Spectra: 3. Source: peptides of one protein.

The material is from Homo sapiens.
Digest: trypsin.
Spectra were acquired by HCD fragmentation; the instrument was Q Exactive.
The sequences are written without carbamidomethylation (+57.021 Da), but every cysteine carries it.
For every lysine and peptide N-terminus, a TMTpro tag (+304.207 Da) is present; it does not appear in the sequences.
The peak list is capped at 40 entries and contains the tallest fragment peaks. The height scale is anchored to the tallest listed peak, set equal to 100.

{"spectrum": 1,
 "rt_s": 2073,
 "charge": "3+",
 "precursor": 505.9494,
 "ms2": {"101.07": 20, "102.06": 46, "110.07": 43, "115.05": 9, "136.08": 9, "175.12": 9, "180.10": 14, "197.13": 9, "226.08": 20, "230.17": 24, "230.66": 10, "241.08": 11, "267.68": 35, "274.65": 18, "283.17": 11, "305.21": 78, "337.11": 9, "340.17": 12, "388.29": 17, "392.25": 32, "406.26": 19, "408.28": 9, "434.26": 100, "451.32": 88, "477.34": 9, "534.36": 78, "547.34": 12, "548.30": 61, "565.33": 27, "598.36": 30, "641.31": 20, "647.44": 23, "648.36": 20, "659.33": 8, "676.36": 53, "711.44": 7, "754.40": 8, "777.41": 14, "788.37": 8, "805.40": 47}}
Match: ENQELM(ox)K
Reliability: 99%
Fragment assignments: 101.07 [Imm-Q] | 102.06 [Imm-E] | 305.21 [whole tag] | 406.26 [a1] | 434.26 [b1] | 451.32 [y1] | 534.36 [y2-64] | 548.30 [b2] | 598.36 [y2] | 647.44 [y3-64] | 648.36 [a3] | 659.33 [b3-17] | 676.36 [b3] | 711.44 [y3] | 777.41 [a4] | 788.37 [b4-17] | 805.40 [b4]

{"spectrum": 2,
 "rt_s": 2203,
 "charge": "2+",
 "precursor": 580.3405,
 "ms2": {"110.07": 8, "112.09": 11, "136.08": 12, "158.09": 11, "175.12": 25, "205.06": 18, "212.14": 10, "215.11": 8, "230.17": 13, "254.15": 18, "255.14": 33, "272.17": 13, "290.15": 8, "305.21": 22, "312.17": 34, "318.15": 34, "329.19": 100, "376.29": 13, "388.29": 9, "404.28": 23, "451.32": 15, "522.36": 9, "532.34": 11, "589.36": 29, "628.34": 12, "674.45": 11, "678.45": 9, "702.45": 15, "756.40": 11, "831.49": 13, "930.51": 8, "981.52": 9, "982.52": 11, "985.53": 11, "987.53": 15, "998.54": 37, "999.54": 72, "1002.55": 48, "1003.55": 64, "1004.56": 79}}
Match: VQGLEGPR
Reliability: 99%
Fragment assignments: 112.09 [Imm-R-17] | 158.09 [y1-17] | 175.12 [y1] | 255.14 [y2-17] | 272.17 [y2] | 305.21 [whole tag] | 312.17 [y3-17] | 329.19 [y3] | 376.29 [a1] | 404.28 [b1] | 532.34 [b2] | 589.36 [b3] | 628.34 [y6] | 674.45 [a4] | 702.45 [b4] | 756.40 [y7] | 831.49 [b5]

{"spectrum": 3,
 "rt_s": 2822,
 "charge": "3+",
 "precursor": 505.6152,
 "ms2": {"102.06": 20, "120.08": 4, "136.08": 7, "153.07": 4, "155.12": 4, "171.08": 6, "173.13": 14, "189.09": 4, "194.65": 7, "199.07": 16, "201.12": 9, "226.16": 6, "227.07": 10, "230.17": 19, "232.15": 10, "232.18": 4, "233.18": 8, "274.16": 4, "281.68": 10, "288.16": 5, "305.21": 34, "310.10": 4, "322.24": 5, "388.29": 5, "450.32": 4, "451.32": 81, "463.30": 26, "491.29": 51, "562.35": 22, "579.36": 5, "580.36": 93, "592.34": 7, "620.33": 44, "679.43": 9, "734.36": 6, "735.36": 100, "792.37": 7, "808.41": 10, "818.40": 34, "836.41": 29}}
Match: WEDTVEK
Reliability: 99%
Fragment assignments: 102.06 [Imm-E] | 173.13 [int. TV-28] | 201.12 [int. TV] | 226.16 [y1(2+)] | 281.68 [y2-18(2+)] | 305.21 [whole tag] | 451.32 [y1] | 463.30 [a1] | 491.29 [b1] | 562.35 [y2-18] | 580.36 [y2] | 592.34 [a2] | 620.33 [b2] | 679.43 [y3] | 735.36 [b3] | 808.41 [a4] | 818.40 [b4-18] | 836.41 [b4]

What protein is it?
Nestin (NES, P48681).